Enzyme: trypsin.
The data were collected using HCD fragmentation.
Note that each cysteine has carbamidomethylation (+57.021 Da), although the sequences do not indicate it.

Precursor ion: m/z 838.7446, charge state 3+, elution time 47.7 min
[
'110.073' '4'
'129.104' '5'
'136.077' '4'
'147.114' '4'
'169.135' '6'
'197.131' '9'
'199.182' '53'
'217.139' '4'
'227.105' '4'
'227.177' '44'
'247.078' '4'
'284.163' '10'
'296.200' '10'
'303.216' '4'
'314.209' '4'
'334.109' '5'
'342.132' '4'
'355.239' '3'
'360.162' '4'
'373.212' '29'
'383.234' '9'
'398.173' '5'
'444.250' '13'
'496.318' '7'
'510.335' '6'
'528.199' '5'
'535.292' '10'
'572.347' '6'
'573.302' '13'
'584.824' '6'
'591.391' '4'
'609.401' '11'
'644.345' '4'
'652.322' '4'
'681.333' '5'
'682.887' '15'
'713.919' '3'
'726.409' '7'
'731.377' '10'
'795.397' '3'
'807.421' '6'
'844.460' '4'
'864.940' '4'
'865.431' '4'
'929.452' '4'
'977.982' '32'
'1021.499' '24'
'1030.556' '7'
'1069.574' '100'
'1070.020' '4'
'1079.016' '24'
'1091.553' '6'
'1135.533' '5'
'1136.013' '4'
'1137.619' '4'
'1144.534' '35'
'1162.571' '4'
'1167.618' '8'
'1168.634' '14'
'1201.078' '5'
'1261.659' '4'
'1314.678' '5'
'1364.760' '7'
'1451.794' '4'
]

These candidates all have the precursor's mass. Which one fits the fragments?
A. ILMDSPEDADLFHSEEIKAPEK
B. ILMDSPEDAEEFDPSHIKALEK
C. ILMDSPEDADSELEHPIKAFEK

The answer is A, ILMDSPEDADLFHSEEIKAPEK. Counting the matched b and y ions gives 16 for A, 11 for B and 10 for C.

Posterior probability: 0.99
Fragment matches: Imm-H 110.073, y1-H2O 129.104, y1 147.114, a2 199.182, internal PE 227.105, b2 227.177, internal MD 247.078, internal MDS 334.109, internal PED 342.132, internal LMD 360.162, y3 373.212, y4 444.250, internal PEDAD 528.199, y5 572.347, y14²⁺ 807.421, y15²⁺ 864.940, y16²⁺ 929.452, y17²⁺ 977.982, y18²⁺ 1021.499, y9 1030.556, y19²⁺ 1079.016, y20-H2O²⁺ 1135.533, y20-NH3²⁺ 1136.013, y20²⁺ 1144.534, y10 1167.618, y21²⁺ 1201.078, y11 1314.678